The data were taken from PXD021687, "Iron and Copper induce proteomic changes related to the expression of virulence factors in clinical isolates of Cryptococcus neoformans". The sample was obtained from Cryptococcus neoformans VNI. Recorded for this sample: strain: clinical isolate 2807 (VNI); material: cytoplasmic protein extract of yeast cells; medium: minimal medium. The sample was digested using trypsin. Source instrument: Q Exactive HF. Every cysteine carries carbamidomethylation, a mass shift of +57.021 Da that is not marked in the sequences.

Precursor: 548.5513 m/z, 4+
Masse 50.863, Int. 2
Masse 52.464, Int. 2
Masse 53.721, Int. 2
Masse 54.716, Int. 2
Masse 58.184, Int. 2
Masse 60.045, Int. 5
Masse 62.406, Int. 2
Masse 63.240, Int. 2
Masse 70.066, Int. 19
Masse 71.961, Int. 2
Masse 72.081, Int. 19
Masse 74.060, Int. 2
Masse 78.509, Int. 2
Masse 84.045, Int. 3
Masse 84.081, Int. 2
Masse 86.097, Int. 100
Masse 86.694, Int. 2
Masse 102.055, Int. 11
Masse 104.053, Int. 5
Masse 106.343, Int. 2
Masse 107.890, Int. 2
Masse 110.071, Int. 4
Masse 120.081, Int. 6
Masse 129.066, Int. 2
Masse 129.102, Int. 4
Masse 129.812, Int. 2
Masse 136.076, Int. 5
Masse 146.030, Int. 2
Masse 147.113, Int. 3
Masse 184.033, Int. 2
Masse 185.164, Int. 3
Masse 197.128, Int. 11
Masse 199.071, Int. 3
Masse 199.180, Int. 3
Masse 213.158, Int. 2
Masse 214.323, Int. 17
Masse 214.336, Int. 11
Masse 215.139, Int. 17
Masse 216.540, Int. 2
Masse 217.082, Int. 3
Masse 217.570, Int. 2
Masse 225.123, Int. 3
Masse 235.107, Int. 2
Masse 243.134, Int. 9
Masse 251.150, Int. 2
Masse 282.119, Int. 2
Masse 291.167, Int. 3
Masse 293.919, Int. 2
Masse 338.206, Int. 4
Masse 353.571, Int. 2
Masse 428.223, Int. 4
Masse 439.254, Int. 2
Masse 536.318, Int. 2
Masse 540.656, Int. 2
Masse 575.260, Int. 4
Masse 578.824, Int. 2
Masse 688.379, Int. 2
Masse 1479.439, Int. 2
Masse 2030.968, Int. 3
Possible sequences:
1. ELLVHNLSELELLLM(ox)HSGK [0.90]
Modifications: oxidation on M15 | Molecular formula: C97H163N25O30S | Theoretical neutral mass: 2190.1718 Da | Precursor error: +1.9 ppm | Matched intensity: 64% | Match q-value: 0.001 | Protein: Large subunit ribosomal protein L32e (CNAG_06222, J9W2U5) | Protein's organism: Cryptococcus neoformans | Observed mass: 2190.176 Da | Residues whose order the peaks leave open: E1-L2, L3-E9, L10-L14, S17-G18
Fragment annotation: 60.045 Imm-S, 72.081 Imm-V, 74.060 y1^2+, 84.045 Imm-E-H2O, 84.081 Imm-K-NH3, 86.097 Imm-L/I, 102.055 a1, 104.053 Imm-M, 110.071 Imm-H, 129.102 y1-H2O, 147.113 y1, 185.164 internal-LV-CO, 199.071 internal-SE-H2O, 213.158 internal-LV, 215.139 a2, 217.082 internal-SE, 225.123 b2-H2O, 243.134 b2, 282.119 internal-HSG, 291.167 y3, 338.206 b3-H2O, 428.223 y4, 575.260 y5, 578.824 y10^2+, 688.379 b6-H2O